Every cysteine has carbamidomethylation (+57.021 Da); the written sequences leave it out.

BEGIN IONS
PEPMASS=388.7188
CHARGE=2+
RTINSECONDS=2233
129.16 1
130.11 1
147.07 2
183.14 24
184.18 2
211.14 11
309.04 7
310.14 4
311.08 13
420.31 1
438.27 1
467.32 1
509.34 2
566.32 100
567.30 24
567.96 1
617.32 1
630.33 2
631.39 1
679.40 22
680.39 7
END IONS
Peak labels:
183.14	a2
211.14	b2
438.27	y3
467.32	b5
509.34	y4
566.32	y5
567.30	y5 isotope
630.33	b6
679.40	y6
680.39	y6 isotope
Top hit: PLGAQYK
Match confidence: very strong
PTMs: none; Chemical formula: C36H57N9O10; Theoretical neutral mass: 775.4228 Da; Explained intensity: 85%; Backbone bonds with an ion: 6 of 6; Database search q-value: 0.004; Species: Bdellovibrio bacteriovorus

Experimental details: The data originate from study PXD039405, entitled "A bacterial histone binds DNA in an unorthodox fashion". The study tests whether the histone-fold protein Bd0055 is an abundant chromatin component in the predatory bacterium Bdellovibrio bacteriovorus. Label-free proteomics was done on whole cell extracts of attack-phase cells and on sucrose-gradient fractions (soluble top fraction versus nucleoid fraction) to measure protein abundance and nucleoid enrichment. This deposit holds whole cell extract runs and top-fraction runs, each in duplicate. The proteins had been digested by trypsin. Fragmentation technique: CID. Fragment m/z values are accurate only to about 0.5.